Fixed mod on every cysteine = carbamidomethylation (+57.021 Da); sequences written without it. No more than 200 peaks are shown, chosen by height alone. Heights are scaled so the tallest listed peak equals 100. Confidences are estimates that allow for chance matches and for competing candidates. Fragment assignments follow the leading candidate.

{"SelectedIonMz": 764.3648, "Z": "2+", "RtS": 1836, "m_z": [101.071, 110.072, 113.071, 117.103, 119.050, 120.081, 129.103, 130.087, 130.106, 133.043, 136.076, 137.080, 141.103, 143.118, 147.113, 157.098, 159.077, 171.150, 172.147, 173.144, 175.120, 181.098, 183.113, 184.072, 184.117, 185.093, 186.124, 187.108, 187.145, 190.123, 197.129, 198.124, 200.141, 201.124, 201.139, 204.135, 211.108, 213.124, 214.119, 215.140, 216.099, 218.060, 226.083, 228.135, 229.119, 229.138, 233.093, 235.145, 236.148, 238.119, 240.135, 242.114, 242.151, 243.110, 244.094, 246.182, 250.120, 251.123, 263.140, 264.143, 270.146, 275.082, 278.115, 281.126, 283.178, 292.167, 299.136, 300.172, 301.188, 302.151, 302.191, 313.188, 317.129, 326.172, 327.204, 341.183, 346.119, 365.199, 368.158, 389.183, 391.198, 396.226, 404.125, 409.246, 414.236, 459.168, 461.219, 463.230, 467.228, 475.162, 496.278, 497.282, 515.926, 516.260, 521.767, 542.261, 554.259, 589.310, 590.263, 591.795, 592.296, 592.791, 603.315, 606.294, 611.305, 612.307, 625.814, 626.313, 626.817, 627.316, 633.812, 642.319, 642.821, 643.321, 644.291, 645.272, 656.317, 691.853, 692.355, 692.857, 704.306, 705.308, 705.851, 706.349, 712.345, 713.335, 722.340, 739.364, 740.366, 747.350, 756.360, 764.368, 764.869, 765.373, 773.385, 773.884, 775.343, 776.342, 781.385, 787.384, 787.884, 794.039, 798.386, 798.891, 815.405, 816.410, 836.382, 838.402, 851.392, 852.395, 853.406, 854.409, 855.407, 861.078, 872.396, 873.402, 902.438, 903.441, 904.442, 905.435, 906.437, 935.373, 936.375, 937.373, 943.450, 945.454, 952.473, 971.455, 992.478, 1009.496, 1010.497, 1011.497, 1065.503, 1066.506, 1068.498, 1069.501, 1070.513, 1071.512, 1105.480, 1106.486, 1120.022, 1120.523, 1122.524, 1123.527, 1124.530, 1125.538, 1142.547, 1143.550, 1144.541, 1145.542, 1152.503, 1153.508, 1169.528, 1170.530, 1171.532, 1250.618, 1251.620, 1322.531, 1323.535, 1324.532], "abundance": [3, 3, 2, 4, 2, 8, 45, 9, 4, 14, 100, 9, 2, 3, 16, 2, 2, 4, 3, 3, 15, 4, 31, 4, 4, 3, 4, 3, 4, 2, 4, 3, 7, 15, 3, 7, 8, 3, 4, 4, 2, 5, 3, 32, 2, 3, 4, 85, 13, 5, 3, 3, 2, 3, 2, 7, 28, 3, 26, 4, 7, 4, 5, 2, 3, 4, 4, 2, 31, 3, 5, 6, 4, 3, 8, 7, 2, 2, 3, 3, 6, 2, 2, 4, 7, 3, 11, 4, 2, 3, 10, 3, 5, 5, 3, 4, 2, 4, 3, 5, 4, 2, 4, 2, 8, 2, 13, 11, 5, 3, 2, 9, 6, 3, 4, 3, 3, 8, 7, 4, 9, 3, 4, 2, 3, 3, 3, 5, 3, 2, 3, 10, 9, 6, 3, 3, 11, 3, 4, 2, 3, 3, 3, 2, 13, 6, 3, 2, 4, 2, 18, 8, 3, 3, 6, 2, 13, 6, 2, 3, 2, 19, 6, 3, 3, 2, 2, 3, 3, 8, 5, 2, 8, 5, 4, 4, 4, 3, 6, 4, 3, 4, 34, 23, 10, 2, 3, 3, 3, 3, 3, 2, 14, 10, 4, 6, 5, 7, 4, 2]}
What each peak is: y1 (175.120); y4 (589.310); y6 (815.405); y7 (902.438); y8 (1065.503); y9 (1122.524); y10 (1250.618); y10++ (625.814); b2 (278.115); b4 (463.230); y6-NH3 (798.386); b3-NH3 (389.183); a2 (250.120); precursor++ (764.368); imm. Y (136.076); imm. Y iso1 (137.080); a2 iso1 (251.123); y10++ iso1 (626.313); y10++ iso2 (626.817); y10++ iso3 (627.316); precursor++ iso1 (764.869); precursor++ iso2 (765.373); y6 iso1 (816.410); y7 iso1 (903.441); y7 iso2 (904.442); y8 iso1 (1066.506); y9 iso1 (1123.527); y9 iso2 (1124.530); y9 iso3 (1125.538); y10 iso1 (1251.620)
Proposed sequence: NYKGYSPEWIDR (prob. 0.99)
Elemental formula: C70H98N18O21
Theoretical neutral mass: 1526.7154 Da
Precursor mass error: -0.2 ppm
Bond coverage: 7 of 11
Precursor neutral mass: 1526.715 Da

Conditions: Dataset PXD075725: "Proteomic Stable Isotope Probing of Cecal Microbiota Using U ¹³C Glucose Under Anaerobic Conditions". Proteomic stable isotope probing was used to identify active members of mouse cecal microbiota that assimilate carbon from glucose. Cecal microbiota were incubated anaerobically in deoxygenated M9 medium with 100% U-13C glucose, and proteins were analysed by metaproteomics to measure 13C incorporation. Sample conditions: organism: mouse cecal microbiota; treatment: 100% U-13C glucose labelling; medium: deoxygenated M9 medium with 0.3 g/L sodium thioglycolate; setting: anaerobic incubation. Protease: trypsin. MS/MS on Orbitrap Fusion Lumos, fragmentation by HCD.